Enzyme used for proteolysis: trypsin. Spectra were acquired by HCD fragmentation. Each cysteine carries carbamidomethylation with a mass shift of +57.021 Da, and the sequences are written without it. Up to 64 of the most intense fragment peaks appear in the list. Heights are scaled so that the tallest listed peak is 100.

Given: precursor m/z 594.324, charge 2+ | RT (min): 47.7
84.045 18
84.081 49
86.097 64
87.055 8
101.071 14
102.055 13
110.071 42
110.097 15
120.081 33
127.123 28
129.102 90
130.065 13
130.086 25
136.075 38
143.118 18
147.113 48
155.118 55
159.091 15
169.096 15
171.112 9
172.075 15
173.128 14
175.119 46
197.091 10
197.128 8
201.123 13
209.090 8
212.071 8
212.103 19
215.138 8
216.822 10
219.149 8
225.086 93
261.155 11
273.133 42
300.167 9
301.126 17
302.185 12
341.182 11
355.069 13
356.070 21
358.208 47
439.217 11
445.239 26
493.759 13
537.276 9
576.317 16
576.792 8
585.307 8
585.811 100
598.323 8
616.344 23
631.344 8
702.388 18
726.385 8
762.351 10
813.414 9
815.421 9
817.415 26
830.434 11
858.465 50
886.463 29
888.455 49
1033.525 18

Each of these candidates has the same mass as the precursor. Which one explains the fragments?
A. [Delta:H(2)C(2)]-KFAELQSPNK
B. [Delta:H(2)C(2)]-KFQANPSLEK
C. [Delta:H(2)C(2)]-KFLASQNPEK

Choose A, [Delta:H(2)C(2)]-KFAELQSPNK.

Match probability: 90%
Annotation: 84.045 (immonium E-H2O); 84.081 (immonium K-NH3); 86.097 (immonium L/I); 87.055 (immonium N); 101.071 (immonium Q); 102.055 (immonium E); 120.081 (immonium F); 127.123 (a1); 129.102 (y1-H2O); 130.086 (y1-NH3); 147.113 (y1); 155.118 (b1); 261.155 (y2); 302.185 (b2); 341.182 (y3-NH3); 358.208 (y3); 445.239 (y4); 585.811 (prec-NH3(2+)); 598.323 (b5-NH3); 726.385 (b6-NH3); 813.414 (b7-NH3); 815.421 (y7); 830.434 (b7); 886.463 (y8); 1033.525 (y9)